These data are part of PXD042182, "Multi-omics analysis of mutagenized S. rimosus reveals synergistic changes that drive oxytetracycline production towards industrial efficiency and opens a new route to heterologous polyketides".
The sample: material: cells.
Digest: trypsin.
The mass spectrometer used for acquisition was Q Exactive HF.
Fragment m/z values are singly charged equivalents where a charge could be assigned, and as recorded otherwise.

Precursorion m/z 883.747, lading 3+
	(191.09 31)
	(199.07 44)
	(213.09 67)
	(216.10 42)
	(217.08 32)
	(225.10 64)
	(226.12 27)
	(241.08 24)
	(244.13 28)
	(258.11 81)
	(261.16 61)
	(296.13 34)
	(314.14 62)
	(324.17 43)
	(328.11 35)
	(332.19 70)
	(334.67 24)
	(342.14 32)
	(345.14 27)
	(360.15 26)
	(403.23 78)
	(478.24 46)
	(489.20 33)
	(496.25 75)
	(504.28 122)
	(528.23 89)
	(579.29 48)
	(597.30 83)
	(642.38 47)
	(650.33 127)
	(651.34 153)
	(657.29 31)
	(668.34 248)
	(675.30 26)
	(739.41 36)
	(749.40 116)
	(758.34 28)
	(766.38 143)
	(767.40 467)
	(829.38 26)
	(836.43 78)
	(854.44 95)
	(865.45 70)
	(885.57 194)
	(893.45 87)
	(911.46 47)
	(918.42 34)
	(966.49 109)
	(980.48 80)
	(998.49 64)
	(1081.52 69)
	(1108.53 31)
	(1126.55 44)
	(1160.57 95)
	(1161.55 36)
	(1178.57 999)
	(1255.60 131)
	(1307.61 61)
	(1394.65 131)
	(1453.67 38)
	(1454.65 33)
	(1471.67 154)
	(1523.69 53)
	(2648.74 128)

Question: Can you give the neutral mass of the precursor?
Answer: 2648.219 Da, obtained as 3 × (m/z − 1.00728).

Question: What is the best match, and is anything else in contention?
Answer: HSVTATAVSGSQESEPDTVDFTAANK
Estimated probability: 99%

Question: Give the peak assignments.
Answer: 1178.57 y11, 767.40 b8, 668.34 b7, 1471.67 b15, 651.34 y6, 766.38 y7, 1394.65 y13, 1255.60 b13, 650.33 b7-H2O, 504.28 y5, 749.40 b8-H2O, 966.49 y9, 1160.57 y11-H2O, 854.44 b9, 528.23 int(PDTVD), 893.45 b10-H2O, 597.30 b6, 258.11 int(QE), 980.48 b11-H2O, 403.23 y4, 836.43 b9-H2O, 496.25 b5, 332.19 y3, 865.45 y8, 1081.52 y10, 213.09 int(PD), 225.10 b2, 998.49 b11, 314.14 int(SEP), 261.16 y2, 1307.61 y12, 1523.69 y14, 579.29 b6-H2O, 911.46 b10, 478.24 b5-H2O, 1126.55 b12, 199.07 int(ES-H2O), 324.17 b3, 216.10 int(SQ), 1453.67 b15-H2O, 739.41 a8, 1161.55 y11-NH3, 296.13 int(SEP-H2O), 1454.65 b15-NH3, 217.08 int(ES), 244.13 y2-NH3, 345.14 int(SQE), 360.15 int(SGSQ), 675.30 int(PDTVDF), 334.67 b7²⁺